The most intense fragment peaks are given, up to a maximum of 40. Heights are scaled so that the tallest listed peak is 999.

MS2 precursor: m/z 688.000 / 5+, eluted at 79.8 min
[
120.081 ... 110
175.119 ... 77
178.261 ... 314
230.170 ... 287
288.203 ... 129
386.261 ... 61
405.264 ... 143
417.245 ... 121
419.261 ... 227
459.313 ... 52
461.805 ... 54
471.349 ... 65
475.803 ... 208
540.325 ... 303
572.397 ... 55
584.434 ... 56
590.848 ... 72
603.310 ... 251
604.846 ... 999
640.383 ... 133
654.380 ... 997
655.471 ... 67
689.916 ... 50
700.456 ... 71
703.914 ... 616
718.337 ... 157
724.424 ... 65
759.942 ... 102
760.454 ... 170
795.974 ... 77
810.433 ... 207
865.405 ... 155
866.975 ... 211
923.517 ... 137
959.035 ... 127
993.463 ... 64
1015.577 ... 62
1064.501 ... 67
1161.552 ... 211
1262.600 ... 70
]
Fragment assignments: 175.119 -> y1 +R | 288.203 -> y2 +L | 417.245 -> y3 +E | 603.310 -> y5 +AD | 718.337 -> y6 +D | 865.405 -> y7 +F | 993.463 -> y8 +Q | 1064.501 -> y9 +A | 1161.552 -> y10 +P | 1262.600 -> y11 +T | 810.433 -> y12++ +K[TMT6plex] | 866.975 -> y13++ +L | 923.517 -> y14++ +L | 959.035 -> y15++ +A | 1015.577 -> y16++ +L | 700.456 -> b5 | 419.261 -> b6++ +H | 475.803 -> b7++ +L | 540.325 -> b8++ +E | 604.846 -> b9++ +E | 654.380 -> b10++ +V | 703.914 -> b11++ +V | 760.454 -> b12++ +L | 795.974 -> b13++ +A | 459.313 -> internal-K[TMT6plex]T | 471.349 -> internal-LK[TMT6plex] | 572.397 -> internal-LK[TMT6plex]T | 584.434 -> internal-LLK[TMT6plex] | 655.471 -> internal-ALLK[TMT6plex] | 120.081 -> F immonium | 230.170 -> whole tag
Candidates:
- [TMT6plex]-KALTGHLEEVVLALLK[TMT6plex]TPAQFDADELR | about even
- K[TMT6plex]ALTGHLEEVVLALLK[TMT6plex]TPAQFDADELR | less likely

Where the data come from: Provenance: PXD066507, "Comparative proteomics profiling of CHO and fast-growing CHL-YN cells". Species: Cricetulus griseus. Digestion enzyme: trypsin. Instrument: Orbitrap Fusion Lumos (fragmentation by HCD).